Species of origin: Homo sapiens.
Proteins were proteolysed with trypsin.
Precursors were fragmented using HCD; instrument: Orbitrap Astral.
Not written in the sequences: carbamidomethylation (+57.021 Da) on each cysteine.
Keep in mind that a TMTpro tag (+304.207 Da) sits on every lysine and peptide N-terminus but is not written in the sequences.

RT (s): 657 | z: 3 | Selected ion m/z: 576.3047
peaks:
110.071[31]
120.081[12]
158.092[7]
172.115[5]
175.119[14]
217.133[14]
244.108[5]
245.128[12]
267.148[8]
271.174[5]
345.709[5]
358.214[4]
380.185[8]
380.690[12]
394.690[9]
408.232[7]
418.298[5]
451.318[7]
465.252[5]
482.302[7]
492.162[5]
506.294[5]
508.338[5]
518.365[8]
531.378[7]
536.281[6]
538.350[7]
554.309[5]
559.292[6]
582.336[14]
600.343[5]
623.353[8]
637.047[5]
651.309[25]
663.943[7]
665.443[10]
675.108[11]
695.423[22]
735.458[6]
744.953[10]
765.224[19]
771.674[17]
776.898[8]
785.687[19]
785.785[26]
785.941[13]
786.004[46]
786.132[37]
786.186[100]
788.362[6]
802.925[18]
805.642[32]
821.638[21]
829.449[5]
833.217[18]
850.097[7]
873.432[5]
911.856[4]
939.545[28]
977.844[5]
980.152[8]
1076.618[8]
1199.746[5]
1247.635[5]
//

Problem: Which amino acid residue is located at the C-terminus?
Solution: Residue: arginine (R).

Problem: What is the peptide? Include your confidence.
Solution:
  CADHPFLFFIR	very high

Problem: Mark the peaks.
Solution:
110.071 → Imm-H
120.081 → Imm-F
158.092 → y1-17
175.119 → y1
271.174 → y2-17
358.214 → internal-PFL
394.690 → b4^2+
465.252 → b1
536.281 → b2
582.336 → y4
651.309 → b3
695.423 → y5
776.898 → b10^2+
788.362 → b4
939.545 → y7
1076.618 → y8